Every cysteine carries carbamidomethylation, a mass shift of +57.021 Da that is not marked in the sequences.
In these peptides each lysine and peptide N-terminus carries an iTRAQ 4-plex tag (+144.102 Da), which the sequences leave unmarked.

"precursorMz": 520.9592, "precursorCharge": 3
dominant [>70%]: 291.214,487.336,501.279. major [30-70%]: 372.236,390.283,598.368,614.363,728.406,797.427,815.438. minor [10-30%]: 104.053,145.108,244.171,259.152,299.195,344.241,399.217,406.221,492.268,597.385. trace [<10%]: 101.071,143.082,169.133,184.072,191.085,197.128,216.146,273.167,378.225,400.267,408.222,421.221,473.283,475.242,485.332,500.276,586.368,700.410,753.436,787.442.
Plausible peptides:
- AGVELNSMQPVK (prob. 99%)
Formula: C62[13C]6H117N17[15N]2O20S
Theoretical neutral mass: 1559.8585 Da
Error: -1.7 ppm
Matched intensity: 81%
Protein match: Solute carrier family 2, facilitated glucose transporter member 3 (Slc2a3, P32037)
Protein positions: 476-487
Organism: Mus musculus
Observed mass: 1559.856 Da
Peptide ends: one end was not made by the enzyme
Order not fixed by the main ion series: M8-Q9
Assigned peaks: 487.336 is y3, 291.214 is y1, 501.279 is b4, 728.406 is b6, 614.363 is b5, 598.368 is y4-NH3, 390.283 is y2, 372.236 is b3, 815.438 is b7, 797.427 is b7-H2O, 344.241 is a3, 104.053 is imm. M, 145.108 is whole tag, 244.171 is y3(2+), 597.385 is y4-H2O, 169.133 is internal PV-CO, 787.442 is a7, 273.167 is b2, 101.071 is imm. Q, 586.368 is a5, 473.283 is a4, 700.410 is a6, 216.146 is b1, 197.128 is internal PV

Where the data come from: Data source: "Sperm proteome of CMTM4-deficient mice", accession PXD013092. Taxon: Mus musculus. Recorded for this sample: material: sperm; itraq mix: Cmtm4 knockout and wild type. Proteins were subjected to digestion with trypsin. Note that the instrument was Q Exactive.